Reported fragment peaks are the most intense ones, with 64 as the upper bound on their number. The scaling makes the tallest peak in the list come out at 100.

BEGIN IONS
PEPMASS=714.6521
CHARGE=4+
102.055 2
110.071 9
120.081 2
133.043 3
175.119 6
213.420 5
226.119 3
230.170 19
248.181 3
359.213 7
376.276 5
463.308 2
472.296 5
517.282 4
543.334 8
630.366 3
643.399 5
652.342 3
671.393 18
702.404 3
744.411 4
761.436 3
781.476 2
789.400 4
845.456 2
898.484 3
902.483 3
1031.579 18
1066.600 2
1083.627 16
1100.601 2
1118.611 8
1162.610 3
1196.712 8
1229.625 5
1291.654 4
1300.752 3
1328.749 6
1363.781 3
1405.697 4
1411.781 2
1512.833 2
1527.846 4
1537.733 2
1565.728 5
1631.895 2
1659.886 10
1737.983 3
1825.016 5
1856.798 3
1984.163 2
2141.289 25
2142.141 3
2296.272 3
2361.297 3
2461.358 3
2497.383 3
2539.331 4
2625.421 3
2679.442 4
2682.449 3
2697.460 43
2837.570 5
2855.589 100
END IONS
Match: [TMT6plex]-EAEK[TMT6plex]DSPLTTEIPNK[TMT6plex]WGPR - high
Mods: a TMT 6/10/11-plex tag on the N-terminus, a TMT 6/10/11-plex tag on K4 and a TMT 6/10/11-plex tag on K15; Elemental formula: C119[13C]12H210N29[15N]3O38; Calculated monoisotopic mass: 2854.5797 Da; Mass error: -0.2 ppm; Share of listed intensity explained: 50%; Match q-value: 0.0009; Protein: Uncharacterized protein C6orf132 (C6orf132, Q5T0Z8); Protein positions: 901-919; Organism: Homo sapiens; Observed mass: 2854.579 Da; Residues whose order the peaks leave open: A2-D5, P7-L8, T9-E11, P13-P18
Labelled peaks:
y1: 175.119
y7: 1083.627
y8: 1196.712
y11: 1527.846
y13: 1737.983
y14: 1825.016
y18: 2497.383
b1: 359.213
b5: 1031.579
b6: 1118.611
b8: 1328.749
b11: 1659.886
y7-NH3: 1066.600
b6-H2O: 1100.601
b9-H2O: 1411.781
b10-H2O: 1512.833
a8: 1300.752
a11: 1631.895
parent: 2855.589
immonium E: 102.055
tag ion: 230.170

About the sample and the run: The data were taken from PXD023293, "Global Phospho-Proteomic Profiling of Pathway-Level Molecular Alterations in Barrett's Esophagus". The sample originates from Homo sapiens. Recorded for this sample: material: esophageal biopsy; multiplexed: Barrett's esophagus, paired adjacent normal and non-Barrett's control biopsies. Cleavage enzyme: trypsin. The instrument in this experiment was Q Exactive HF-X. Fragment m/z values are singly charged equivalents where a charge could be assigned, and as recorded otherwise.